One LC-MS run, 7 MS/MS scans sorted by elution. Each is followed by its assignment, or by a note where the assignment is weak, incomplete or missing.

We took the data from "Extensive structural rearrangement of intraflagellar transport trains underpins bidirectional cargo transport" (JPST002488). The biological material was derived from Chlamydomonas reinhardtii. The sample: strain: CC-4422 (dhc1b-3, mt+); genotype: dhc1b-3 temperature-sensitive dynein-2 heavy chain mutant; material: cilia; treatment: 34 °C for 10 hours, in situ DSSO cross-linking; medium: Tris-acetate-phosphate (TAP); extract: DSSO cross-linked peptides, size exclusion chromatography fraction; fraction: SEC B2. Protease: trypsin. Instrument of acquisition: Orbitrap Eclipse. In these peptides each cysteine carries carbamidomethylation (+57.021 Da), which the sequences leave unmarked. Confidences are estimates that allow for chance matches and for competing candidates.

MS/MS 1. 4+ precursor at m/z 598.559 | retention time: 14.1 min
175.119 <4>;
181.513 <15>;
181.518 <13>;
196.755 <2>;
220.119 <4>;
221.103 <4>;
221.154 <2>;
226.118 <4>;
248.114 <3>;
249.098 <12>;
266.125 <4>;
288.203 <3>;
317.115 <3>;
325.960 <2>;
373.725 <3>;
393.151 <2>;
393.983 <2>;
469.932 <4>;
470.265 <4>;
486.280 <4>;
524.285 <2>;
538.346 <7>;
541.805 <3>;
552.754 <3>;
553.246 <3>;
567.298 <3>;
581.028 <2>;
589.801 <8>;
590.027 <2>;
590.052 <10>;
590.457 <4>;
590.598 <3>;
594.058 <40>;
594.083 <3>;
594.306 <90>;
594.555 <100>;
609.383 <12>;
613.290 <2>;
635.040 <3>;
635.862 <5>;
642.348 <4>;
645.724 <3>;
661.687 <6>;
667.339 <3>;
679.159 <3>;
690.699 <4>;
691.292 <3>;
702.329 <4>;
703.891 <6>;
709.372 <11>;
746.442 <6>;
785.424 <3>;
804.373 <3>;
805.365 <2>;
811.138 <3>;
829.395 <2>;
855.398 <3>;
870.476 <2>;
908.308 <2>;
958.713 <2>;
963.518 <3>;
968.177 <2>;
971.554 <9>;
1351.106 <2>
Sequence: QHGSGGGAGLYHAVQPQHALHLR - firm
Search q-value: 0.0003; Measured neutral mass: 2390.207 Da; Order taken from the database: Q1-H2, G3-G5, G6-A8, G9-L10, H12-Q15, P16-Q17, L20-H21
Fragment annotation:
175.119 <4> [y1];
181.513 <15> [?];
181.518 <13> [?];
196.755 <2> [?];
220.119 <4> [?];
221.103 <4> [?];
221.154 <2> [?];
226.118 <4> [internal-QP];
248.114 <3> [b2-18];
249.098 <12> [b2-17];
266.125 <4> [b2];
288.203 <3> [y2];
317.115 <3> [?];
325.960 <2> [?];
373.725 <3> [y6^2];
393.151 <2> [b4-17];
393.983 <2> [?];
469.932 <4> [?];
470.265 <4> [?];
486.280 <4> [y8^2];
524.285 <2> [?];
538.346 <7> [y4];
541.805 <3> [?];
552.754 <3> [b12-18^2];
553.246 <3> [b12-17^2];
567.298 <3> [?];
581.028 <2> [?];
589.801 <8> [?];
590.027 <2> [?];
590.052 <10> [?];
590.457 <4> [?];
590.598 <3> [?];
594.058 <40> [p-18^4];
594.083 <3> [?];
594.306 <90> [p-17^4];
594.555 <100> [p-17^4 iso1];
609.383 <12> [y5];
613.290 <2> [?];
635.040 <3> [?];
635.862 <5> [?];
642.348 <4> [y18^3];
645.724 <3> [?];
661.687 <6> [?];
667.339 <3> [?];
679.159 <3> [?];
690.699 <4> [?];
691.292 <3> [b9-18];
702.329 <4> [b15-17^2];
703.891 <6> [y12^2];
709.372 <11> [y21^3];
746.442 <6> [y6];
785.424 <3> [y13^2];
804.373 <3> [b10-18];
805.365 <2> [b10-17];
811.138 <3> [?];
829.395 <2> [?];
855.398 <3> [?];
870.476 <2> [y15^2];
908.308 <2> [?];
958.713 <2> [?];
963.518 <3> [?];
968.177 <2> [?];
971.554 <9> [y8];
1351.106 <2> [?]

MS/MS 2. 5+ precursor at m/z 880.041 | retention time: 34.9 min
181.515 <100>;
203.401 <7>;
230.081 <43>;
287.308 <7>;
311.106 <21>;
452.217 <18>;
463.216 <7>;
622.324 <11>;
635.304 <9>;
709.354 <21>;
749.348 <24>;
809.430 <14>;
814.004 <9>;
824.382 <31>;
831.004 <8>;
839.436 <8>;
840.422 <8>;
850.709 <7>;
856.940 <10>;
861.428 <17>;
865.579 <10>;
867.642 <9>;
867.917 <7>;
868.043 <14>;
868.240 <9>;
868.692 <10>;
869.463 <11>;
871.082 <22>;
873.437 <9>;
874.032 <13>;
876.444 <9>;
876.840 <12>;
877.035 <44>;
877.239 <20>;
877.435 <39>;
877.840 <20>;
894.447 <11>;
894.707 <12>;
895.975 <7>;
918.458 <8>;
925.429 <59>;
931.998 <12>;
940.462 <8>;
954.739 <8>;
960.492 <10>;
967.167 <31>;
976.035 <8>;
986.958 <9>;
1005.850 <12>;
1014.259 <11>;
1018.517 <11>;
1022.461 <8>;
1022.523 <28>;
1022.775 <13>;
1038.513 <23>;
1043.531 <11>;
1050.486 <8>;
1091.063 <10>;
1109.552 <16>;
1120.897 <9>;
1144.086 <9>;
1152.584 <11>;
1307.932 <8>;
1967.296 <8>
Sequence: YM[Oxidation]SLTDKSVLDNNPELYIHLQPNKADGTLAITDSGIGM[Oxidation]TK - good
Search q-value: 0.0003; Measured neutral mass: 4395.169 Da; Order taken from the database: Y1-M2, S3-D11, P14-L29, G35-I36, G37-K40
Fragment annotation:
181.515 <100> [?];
203.401 <7> [?];
230.081 <43> [?];
287.308 <7> [?];
311.106 <21> [b2];
452.217 <18> [y4];
463.216 <7> [y9^2];
622.324 <11> [y6];
635.304 <9> [b11^2];
709.354 <21> [y7];
749.348 <24> [b13^2];
809.430 <14> [?];
814.004 <9> [?];
824.382 <31> [y8];
831.004 <8> [?];
839.436 <8> [?];
840.422 <8> [?];
850.709 <7> [?];
856.940 <10> [?];
861.428 <17> [y9-64];
865.579 <10> [?];
867.642 <9> [?];
867.917 <7> [?];
868.043 <14> [?];
868.240 <9> [?];
868.692 <10> [?];
869.463 <11> [?];
871.082 <22> [?];
873.437 <9> [?];
874.032 <13> [?];
876.444 <9> [p-18^5];
876.840 <12> [?];
877.035 <44> [?];
877.239 <20> [?];
877.435 <39> [?];
877.840 <20> [?];
894.447 <11> [?];
894.707 <12> [?];
895.975 <7> [?];
918.458 <8> [?];
925.429 <59> [y9];
931.998 <12> [?];
940.462 <8> [?];
954.739 <8> [?];
960.492 <10> [?];
967.167 <31> [y27^3];
976.035 <8> [?];
986.958 <9> [?];
1005.850 <12> [?];
1014.259 <11> [?];
1018.517 <11> [?];
1022.461 <8> [?];
1022.523 <28> [?];
1022.775 <13> [?];
1038.513 <23> [y10];
1043.531 <11> [?];
1050.486 <8> [?];
1091.063 <10> [?];
1109.552 <16> [y11];
1120.897 <9> [?];
1144.086 <9> [?];
1152.584 <11> [?];
1307.932 <8> [?];
1967.296 <8> [?]

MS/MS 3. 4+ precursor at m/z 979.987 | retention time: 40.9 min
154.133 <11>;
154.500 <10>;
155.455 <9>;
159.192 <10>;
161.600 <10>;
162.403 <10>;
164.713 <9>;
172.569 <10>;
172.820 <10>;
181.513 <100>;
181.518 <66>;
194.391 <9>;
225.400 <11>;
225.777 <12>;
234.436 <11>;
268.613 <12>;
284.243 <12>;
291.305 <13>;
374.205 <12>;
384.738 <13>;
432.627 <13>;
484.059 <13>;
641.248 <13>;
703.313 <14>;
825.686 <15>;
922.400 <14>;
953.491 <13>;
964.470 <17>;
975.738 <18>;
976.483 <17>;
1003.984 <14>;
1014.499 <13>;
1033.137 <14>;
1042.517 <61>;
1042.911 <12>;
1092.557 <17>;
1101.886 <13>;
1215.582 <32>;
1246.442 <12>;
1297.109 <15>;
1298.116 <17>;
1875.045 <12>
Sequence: GKEAPAIGIDLGTTYSCVGVWQNDRVEIIANDQGNR - tentative
Measured neutral mass: 3915.919 Da
Fragment annotation:
154.133 <11> [?];
154.500 <10> [?];
155.455 <9> [?];
159.192 <10> [?];
161.600 <10> [?];
162.403 <10> [?];
164.713 <9> [?];
172.569 <10> [?];
172.820 <10> [?];
181.513 <100> [?];
181.518 <66> [?];
194.391 <9> [?];
225.400 <11> [?];
225.777 <12> [?];
234.436 <11> [?];
268.613 <12> [?];
284.243 <12> [?];
291.305 <13> [?];
374.205 <12> [?];
384.738 <13> [?];
432.627 <13> [?];
484.059 <13> [?];
641.248 <13> [?];
703.313 <14> [y6];
825.686 <15> [?];
922.400 <14> [?];
953.491 <13> [?];
964.470 <17> [y16^2];
975.738 <18> [p-17^4];
976.483 <17> [?];
1003.984 <14> [?];
1014.499 <13> [?];
1033.137 <14> [?];
1042.517 <61> [y18^2];
1042.911 <12> [?];
1092.557 <17> [?];
1101.886 <13> [?];
1215.582 <32> [y21^2];
1246.442 <12> [?];
1297.109 <15> [y22^2];
1298.116 <17> [?];
1875.045 <12> [?]

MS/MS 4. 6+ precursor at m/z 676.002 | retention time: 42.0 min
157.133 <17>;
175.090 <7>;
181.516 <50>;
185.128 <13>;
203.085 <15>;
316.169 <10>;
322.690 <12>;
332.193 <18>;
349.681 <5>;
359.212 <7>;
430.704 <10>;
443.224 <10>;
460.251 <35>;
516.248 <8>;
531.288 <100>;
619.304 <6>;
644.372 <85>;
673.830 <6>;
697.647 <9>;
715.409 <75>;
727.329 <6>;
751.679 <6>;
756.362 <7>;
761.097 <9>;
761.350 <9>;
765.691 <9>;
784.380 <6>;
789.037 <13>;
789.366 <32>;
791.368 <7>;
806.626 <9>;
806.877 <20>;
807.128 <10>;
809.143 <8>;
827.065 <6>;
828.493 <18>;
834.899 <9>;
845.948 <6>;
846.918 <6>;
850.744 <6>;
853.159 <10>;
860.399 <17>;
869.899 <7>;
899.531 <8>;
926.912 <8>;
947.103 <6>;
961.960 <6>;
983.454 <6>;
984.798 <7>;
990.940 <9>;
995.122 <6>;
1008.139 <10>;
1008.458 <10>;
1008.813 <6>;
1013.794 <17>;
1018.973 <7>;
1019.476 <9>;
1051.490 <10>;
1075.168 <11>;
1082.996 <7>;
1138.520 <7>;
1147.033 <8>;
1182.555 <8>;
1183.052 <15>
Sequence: MALAECLAAQQDTEGAEGHYREAHSALAGLALAIAQGGAK - good
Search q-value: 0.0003; Measured neutral mass: 4049.968 Da; Order taken from the database: M1-A2, A4-E5, C6-L7, A9-G29, G37-K40
Fragment annotation:
157.133 <17> [internal-AL-28];
175.090 <7> [a2];
181.516 <50> [?];
185.128 <13> [internal-AL];
203.085 <15> [b2];
316.169 <10> [b3];
322.690 <12> [y7^2];
332.193 <18> [y4];
349.681 <5> [?];
359.212 <7> [?];
430.704 <10> [?];
443.224 <10> [y5-17];
460.251 <35> [y5];
516.248 <8> [b5];
531.288 <100> [y6];
619.304 <6> [?];
644.372 <85> [y7];
673.830 <6> [?];
697.647 <9> [?];
715.409 <75> [y8];
727.329 <6> [?];
751.679 <6> [?];
756.362 <7> [?];
761.097 <9> [?];
761.350 <9> [?];
765.691 <9> [?];
784.380 <6> [?];
789.037 <13> [?];
789.366 <32> [b7];
791.368 <7> [?];
806.626 <9> [?];
806.877 <20> [?];
807.128 <10> [?];
809.143 <8> [?];
827.065 <6> [?];
828.493 <18> [y9];
834.899 <9> [?];
845.948 <6> [?];
846.918 <6> [?];
850.744 <6> [?];
853.159 <10> [?];
860.399 <17> [b8];
869.899 <7> [?];
899.531 <8> [y10];
926.912 <8> [?];
947.103 <6> [?];
961.960 <6> [?];
983.454 <6> [?];
984.798 <7> [?];
990.940 <9> [?];
995.122 <6> [?];
1008.139 <10> [?];
1008.458 <10> [?];
1008.813 <6> [?];
1013.794 <17> [b29^3];
1018.973 <7> [?];
1019.476 <9> [?];
1051.490 <10> [b30^3];
1075.168 <11> [b31^3];
1082.996 <7> [?];
1138.520 <7> [?];
1147.033 <8> [?];
1182.555 <8> [?];
1183.052 <15> [?]

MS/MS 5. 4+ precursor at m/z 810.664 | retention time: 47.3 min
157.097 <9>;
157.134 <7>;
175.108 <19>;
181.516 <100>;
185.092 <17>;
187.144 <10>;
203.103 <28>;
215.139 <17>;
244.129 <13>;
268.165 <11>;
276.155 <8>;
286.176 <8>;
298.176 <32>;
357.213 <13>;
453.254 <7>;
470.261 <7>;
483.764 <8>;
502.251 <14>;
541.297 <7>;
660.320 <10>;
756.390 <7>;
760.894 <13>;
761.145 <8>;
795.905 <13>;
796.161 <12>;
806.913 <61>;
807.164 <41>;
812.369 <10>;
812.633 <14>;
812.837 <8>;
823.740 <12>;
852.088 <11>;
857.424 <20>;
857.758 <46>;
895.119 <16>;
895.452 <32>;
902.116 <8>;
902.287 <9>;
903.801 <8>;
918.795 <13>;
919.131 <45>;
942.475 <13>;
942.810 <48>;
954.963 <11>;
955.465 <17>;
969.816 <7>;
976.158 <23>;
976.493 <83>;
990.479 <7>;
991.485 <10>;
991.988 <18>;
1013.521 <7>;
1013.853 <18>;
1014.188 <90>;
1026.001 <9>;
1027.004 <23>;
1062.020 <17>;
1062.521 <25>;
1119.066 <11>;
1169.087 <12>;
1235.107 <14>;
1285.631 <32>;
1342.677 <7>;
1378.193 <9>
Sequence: TTLTAAITMTLAAAGGSVGKKYDEIDSAPEEK - tentative
Measured neutral mass: 3238.627 Da
Fragment annotation:
157.097 <9> [?];
157.134 <7> [?];
175.108 <19> [a2];
181.516 <100> [?];
185.092 <17> [b2-18];
187.144 <10> [?];
203.103 <28> [b2];
215.139 <17> [?];
244.129 <13> [?];
268.165 <11> [?];
276.155 <8> [y2];
286.176 <8> [?];
298.176 <32> [b3-18];
357.213 <13> [?];
453.254 <7> [?];
470.261 <7> [b5-18];
483.764 <8> [?];
502.251 <14> [y4];
541.297 <7> [b6-18];
660.320 <10> [y6];
756.390 <7> [?];
760.894 <13> [?];
761.145 <8> [?];
795.905 <13> [?];
796.161 <12> [?];
806.913 <61> [?];
807.164 <41> [?];
812.369 <10> [?];
812.633 <14> [?];
812.837 <8> [?];
823.740 <12> [?];
852.088 <11> [?];
857.424 <20> [?];
857.758 <46> [?];
895.119 <16> [?];
895.452 <32> [?];
902.116 <8> [?];
902.287 <9> [?];
903.801 <8> [?];
918.795 <13> [?];
919.131 <45> [?];
942.475 <13> [?];
942.810 <48> [?];
954.963 <11> [y18^2];
955.465 <17> [y18^2 iso1];
969.816 <7> [?];
976.158 <23> [?];
976.493 <83> [?];
990.479 <7> [y19^2];
991.485 <10> [?];
991.988 <18> [?];
1013.521 <7> [?];
1013.853 <18> [?];
1014.188 <90> [?];
1026.001 <9> [y20^2];
1027.004 <23> [?];
1062.020 <17> [?];
1062.521 <25> [?];
1119.066 <11> [?];
1169.087 <12> [?];
1235.107 <14> [?];
1285.631 <32> [?];
1342.677 <7> [?];
1378.193 <9> [?]

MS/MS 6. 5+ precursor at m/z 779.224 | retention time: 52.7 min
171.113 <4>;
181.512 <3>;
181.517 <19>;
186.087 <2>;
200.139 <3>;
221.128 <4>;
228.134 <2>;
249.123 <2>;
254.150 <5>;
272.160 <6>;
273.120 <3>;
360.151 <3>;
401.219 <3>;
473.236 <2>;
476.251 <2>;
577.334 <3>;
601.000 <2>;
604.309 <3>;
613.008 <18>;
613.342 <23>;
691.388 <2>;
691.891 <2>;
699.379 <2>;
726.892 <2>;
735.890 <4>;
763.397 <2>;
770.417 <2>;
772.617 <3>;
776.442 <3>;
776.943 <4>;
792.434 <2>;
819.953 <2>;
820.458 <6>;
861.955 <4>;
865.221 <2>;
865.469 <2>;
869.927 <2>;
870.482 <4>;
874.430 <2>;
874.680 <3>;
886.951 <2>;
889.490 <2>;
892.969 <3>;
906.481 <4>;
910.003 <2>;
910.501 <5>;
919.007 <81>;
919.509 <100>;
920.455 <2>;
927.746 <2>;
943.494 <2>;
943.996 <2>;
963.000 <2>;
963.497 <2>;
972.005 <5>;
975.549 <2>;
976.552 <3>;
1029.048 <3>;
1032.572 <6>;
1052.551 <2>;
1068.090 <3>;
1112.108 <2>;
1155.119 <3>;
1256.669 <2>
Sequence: GITFGGAPLGHSVIYLSSANIPTSGLLDLHYVNVRPR - good
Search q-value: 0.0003; Measured neutral mass: 3891.084 Da; Order taken from the database: G1-I2, F4-G5, G6-A7, P8-Y15, G25-L26, L27-D28, L29-R37
Fragment annotation:
171.113 <4> [b2];
181.512 <3> [?];
181.517 <19> [?];
186.087 <2> [internal-AN];
200.139 <3> [internal-NI-28];
221.128 <4> [internal-TF-28];
228.134 <2> [internal-NI];
249.123 <2> [internal-TF];
254.150 <5> [b3-18];
272.160 <6> [b3];
273.120 <3> [internal-SAN];
360.151 <3> [internal-SSAN];
401.219 <3> [b4-18];
473.236 <2> [?];
476.251 <2> [b5];
577.334 <3> [y9^2];
601.000 <2> [?];
604.309 <3> [b7];
613.008 <18> [y16^3];
613.342 <23> [y16^3 iso1];
691.388 <2> [y11^2];
691.891 <2> [y11^2 iso1];
699.379 <2> [?];
726.892 <2> [b15-18^2];
735.890 <4> [b15^2];
763.397 <2> [?];
770.417 <2> [y21^3];
772.617 <3> [?];
776.442 <3> [y13^2];
776.943 <4> [y13^2 iso1];
792.434 <2> [b16^2];
819.953 <2> [y14^2];
820.458 <6> [?];
861.955 <4> [?];
865.221 <2> [?];
865.469 <2> [?];
869.927 <2> [?];
870.482 <4> [y15^2];
874.430 <2> [?];
874.680 <3> [?];
886.951 <2> [?];
889.490 <2> [?];
892.969 <3> [?];
906.481 <4> [?];
910.003 <2> [y16-18^2];
910.501 <5> [y16-17^2];
919.007 <81> [y16^2];
919.509 <100> [y16^2 iso1];
920.455 <2> [?];
927.746 <2> [?];
943.494 <2> [?];
943.996 <2> [?];
963.000 <2> [b20-18^2];
963.497 <2> [b20-17^2];
972.005 <5> [b20^2];
975.549 <2> [y17^2];
976.552 <3> [?];
1029.048 <3> [?];
1032.572 <6> [y18^2];
1052.551 <2> [?];
1068.090 <3> [y19^2];
1112.108 <2> [?];
1155.119 <3> [y21^2];
1256.669 <2> [?]

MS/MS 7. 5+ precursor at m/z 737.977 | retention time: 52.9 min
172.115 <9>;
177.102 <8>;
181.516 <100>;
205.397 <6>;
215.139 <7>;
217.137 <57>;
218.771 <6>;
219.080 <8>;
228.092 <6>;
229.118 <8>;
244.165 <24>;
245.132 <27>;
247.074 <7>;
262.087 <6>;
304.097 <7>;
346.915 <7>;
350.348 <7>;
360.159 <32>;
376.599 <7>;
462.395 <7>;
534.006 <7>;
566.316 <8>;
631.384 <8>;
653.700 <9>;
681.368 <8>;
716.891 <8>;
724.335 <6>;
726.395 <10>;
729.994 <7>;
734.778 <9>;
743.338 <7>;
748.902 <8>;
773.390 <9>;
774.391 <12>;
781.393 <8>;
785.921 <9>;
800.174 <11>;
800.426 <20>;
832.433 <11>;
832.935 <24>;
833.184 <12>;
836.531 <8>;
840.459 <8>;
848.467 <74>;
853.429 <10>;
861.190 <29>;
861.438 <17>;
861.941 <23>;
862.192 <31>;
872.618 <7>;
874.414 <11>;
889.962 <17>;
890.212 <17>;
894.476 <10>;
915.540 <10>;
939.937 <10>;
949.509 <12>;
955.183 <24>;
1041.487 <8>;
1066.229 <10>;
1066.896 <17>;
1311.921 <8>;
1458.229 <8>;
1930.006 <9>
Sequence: MLDMGFEPQIKEVMNNLPPKHQTLLFSATMPK - tentative
Measured neutral mass: 3684.849 Da
Fragment annotation:
172.115 <9> [?];
177.102 <8> [?];
181.516 <100> [?];
205.397 <6> [?];
215.139 <7> [?];
217.137 <57> [a2];
218.771 <6> [?];
219.080 <8> [?];
228.092 <6> [?];
229.118 <8> [?];
244.165 <24> [y2];
245.132 <27> [b2];
247.074 <7> [?];
262.087 <6> [?];
304.097 <7> [internal-DMG];
346.915 <7> [?];
350.348 <7> [?];
360.159 <32> [b3];
376.599 <7> [?];
462.395 <7> [?];
534.006 <7> [?];
566.316 <8> [?];
631.384 <8> [?];
653.700 <9> [?];
681.368 <8> [?];
716.891 <8> [?];
724.335 <6> [?];
726.395 <10> [?];
729.994 <7> [?];
734.778 <9> [?];
743.338 <7> [?];
748.902 <8> [?];
773.390 <9> [?];
774.391 <12> [?];
781.393 <8> [y7];
785.921 <9> [?];
800.174 <11> [?];
800.426 <20> [?];
832.433 <11> [?];
832.935 <24> [?];
833.184 <12> [?];
836.531 <8> [?];
840.459 <8> [?];
848.467 <74> [y15^2];
853.429 <10> [?];
861.190 <29> [?];
861.438 <17> [?];
861.941 <23> [?];
862.192 <31> [?];
872.618 <7> [?];
874.414 <11> [?];
889.962 <17> [?];
890.212 <17> [?];
894.476 <10> [y8];
915.540 <10> [?];
939.937 <10> [?];
949.509 <12> [?];
955.183 <24> [?];
1041.487 <8> [?];
1066.229 <10> [?];
1066.896 <17> [?];
1311.921 <8> [?];
1458.229 <8> [?];
1930.006 <9> [?]